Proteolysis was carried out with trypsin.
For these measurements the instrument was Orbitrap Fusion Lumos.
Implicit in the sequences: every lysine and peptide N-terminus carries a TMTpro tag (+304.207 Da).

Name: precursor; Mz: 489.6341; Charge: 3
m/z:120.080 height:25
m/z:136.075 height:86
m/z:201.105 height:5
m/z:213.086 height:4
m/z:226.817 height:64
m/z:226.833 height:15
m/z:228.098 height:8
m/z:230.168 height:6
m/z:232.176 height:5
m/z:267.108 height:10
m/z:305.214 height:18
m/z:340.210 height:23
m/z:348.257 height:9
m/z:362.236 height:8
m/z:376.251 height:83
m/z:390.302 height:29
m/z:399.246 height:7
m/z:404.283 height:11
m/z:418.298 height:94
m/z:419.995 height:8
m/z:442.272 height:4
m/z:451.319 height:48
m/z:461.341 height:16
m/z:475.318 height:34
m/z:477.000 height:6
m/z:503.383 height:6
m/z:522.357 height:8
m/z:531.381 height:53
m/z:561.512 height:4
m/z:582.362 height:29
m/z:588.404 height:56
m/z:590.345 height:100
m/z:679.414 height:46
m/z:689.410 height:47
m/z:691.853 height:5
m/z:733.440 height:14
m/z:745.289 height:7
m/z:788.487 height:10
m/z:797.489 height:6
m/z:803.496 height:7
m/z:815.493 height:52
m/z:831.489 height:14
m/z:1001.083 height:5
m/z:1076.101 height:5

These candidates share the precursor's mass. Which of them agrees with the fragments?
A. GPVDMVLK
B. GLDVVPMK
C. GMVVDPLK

B

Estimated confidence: 0.99
Fragment annotation: 305.21 -> cleaved tag | 340.21 -> y3++ | 362.24 -> b1 | 451.32 -> y1 | 475.32 -> b2 | 582.36 -> y2 | 590.35 -> b3 | 679.41 -> y3 | 689.41 -> b4 | 788.49 -> b5